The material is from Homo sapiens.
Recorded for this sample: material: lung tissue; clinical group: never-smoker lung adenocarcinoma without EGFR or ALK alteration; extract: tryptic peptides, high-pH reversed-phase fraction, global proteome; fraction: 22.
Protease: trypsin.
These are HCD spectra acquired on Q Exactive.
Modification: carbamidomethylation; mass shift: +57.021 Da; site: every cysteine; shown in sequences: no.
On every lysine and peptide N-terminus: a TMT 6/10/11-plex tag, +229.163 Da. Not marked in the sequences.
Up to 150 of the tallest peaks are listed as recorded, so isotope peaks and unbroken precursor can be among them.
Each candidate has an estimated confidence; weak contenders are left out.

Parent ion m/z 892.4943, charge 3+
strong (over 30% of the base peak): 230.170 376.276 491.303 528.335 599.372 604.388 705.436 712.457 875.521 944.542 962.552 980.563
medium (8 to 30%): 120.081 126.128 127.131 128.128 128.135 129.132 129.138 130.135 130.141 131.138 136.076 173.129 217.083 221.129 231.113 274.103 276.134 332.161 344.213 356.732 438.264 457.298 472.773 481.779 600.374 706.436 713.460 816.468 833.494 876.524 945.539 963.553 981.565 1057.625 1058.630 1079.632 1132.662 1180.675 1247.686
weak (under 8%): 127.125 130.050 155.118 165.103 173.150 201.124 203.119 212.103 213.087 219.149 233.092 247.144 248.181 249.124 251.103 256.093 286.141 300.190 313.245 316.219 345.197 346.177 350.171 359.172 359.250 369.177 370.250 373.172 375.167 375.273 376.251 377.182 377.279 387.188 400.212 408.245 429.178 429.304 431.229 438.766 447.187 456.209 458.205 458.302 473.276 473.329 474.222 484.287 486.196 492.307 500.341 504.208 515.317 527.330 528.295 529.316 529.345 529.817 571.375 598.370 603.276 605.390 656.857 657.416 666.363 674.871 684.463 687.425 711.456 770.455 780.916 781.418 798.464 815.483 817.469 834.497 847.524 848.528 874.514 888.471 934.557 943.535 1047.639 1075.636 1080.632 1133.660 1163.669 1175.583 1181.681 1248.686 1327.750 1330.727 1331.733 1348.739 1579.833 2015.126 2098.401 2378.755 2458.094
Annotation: 376.276 = y1 +K; 491.303 = y2 +D; 604.388 = y3 +L; 705.436 = y4 +T; 833.494 = y5 +Q; 980.563 = y6 +F; 1079.632 = y7 +V; 1180.675 = y8 +T; 1327.750 = y9 +F; 344.213 = b1 +N; 457.298 = b2 +L; 528.335 = b3 +A; 599.372 = b4 +A; 712.457 = b5 +L; 875.521 = b6 +Y; 962.552 = b7 +S; 1075.636 = b8 +I; 1132.662 = b9 +G; 1247.686 = b10 +D; 1348.739 = b11 +T; 359.250 = y1-NH3; 687.425 = y4-H2O; 815.483 = y5-H2O; 816.468 = y5-NH3; 408.245 = y5-H2O²⁺; 481.779 = y6-H2O²⁺; 944.542 = b7-H2O; 1057.625 = b8-H2O; 1330.727 = b11-H2O; 1579.833 = b13-NH3; 316.219 = a1; 429.304 = a2; 500.341 = a3; 571.375 = a4; 684.463 = a5; 847.524 = a6; 934.557 = a7; 1047.639 = a8; 173.129 = internal-SI-CO; 201.124 = internal-SI; 217.083 = internal-DT; 219.149 = internal-VF-CO; 221.129 = internal-TF-CO; 231.113 = internal-TF-H2O; 233.092 = internal-YS-H2O; 247.144 = internal-VF; 249.124 = internal-TF; 251.103 = internal-YS; 256.093 = internal-GDT-H2O; 274.103 = internal-GDT; 276.134 = internal-FQ; 286.141 = internal-IGD; 332.161 = internal-TFT-H2O; 350.171 = internal-TFT; 359.172 = internal-FQT-H2O; 373.172 = internal-SIGD; 377.182 = internal-FQT; 387.188 = internal-IGDT; 120.081 = imm. F; 136.076 = imm. Y; 230.170 = cleaved tag; 126.128 = tag reporter; 127.125 = tag reporter; 127.131 = tag reporter; 128.128 = tag reporter; 128.135 = tag reporter; 129.132 = tag reporter; 129.138 = tag reporter; 130.135 = tag reporter; 130.141 = tag reporter; 131.138 = tag reporter; 377.279 = y1 M+1; 458.302 = b2 M+1; 492.307 = y2 M+1; 600.374 = b4 M+1; 605.390 = y3 M+1; 706.436 = y4 M+1; 713.460 = b5 M+1; 817.469 = y5-NH3 M+1; 834.497 = y5 M+1; 848.528 = a6 M+1; 876.524 = b6 M+1; 945.539 = b7-H2O M+1; 963.553 = b7 M+1; 981.565 = y6 M+1; 1058.630 = b8-H2O M+1; 1080.632 = y7 M+1; 1133.660 = b9 M+1; 1181.681 = y8 M+1; 1248.686 = b10 M+1; 1331.733 = b11-H2O M+1
Likeliest peptide: NLAALYSIGDTFTVFQTLDK (prob. 0.99)
Formula: C118[13C]8H197N25[15N]2O36; Theoretical neutral mass: 2674.4624 Da; Bond coverage: 19 of 19; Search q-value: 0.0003; From protein: HEAT repeat-containing protein 5B (HEATR5B, Q9P2D3); Species: Homo sapiens; Order not fixed by the main ion series: none